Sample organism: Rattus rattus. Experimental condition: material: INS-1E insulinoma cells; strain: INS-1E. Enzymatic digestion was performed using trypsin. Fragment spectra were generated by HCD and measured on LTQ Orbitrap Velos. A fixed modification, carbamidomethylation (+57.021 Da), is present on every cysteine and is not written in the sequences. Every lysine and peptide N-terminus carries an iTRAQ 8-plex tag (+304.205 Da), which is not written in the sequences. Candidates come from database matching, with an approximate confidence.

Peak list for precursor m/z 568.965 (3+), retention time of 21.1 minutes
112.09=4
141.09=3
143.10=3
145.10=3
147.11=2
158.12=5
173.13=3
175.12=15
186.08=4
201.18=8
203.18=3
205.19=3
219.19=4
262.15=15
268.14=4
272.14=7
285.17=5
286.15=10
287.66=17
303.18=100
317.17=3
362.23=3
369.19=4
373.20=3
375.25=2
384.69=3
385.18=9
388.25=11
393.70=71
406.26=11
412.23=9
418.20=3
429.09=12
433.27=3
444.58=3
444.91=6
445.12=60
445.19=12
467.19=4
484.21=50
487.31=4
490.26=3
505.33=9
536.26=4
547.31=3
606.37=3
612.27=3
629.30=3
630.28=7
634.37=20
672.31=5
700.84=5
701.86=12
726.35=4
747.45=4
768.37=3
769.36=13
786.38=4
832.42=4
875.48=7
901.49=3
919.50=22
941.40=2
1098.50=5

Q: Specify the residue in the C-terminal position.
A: The residue is arginine (R).

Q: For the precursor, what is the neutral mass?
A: Result 1703.873 Da; calc: (m/z − 1.00728) × 3.

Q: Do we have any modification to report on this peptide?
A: Nope.

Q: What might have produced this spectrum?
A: {"TVELGDPDRDQR": "confident"}

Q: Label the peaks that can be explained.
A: Imm-R-NH3 (112.09); y1 (175.12); int. DR (272.14); y2-H2O (285.17); y2-NH3 (286.15); y4^2 (287.66); y2 (303.18); int. PDR (369.19); y6-H2O^2 (384.69); y6-NH3^2 (385.18); y6^2 (393.70); b1 (406.26); y3 (418.20); int. DPDR (484.21); b2-H2O (487.31); b2 (505.33); y9^2 (536.26); a3 (606.37); int. PDRDQ (612.27); b3 (634.37); y5-NH3 (672.31); b10^2 (701.86); b4 (747.45); y6-H2O (768.37); y6-NH3 (769.36); y6 (786.38); b6-H2O (901.49); b6 (919.50); y8-NH3 (941.40)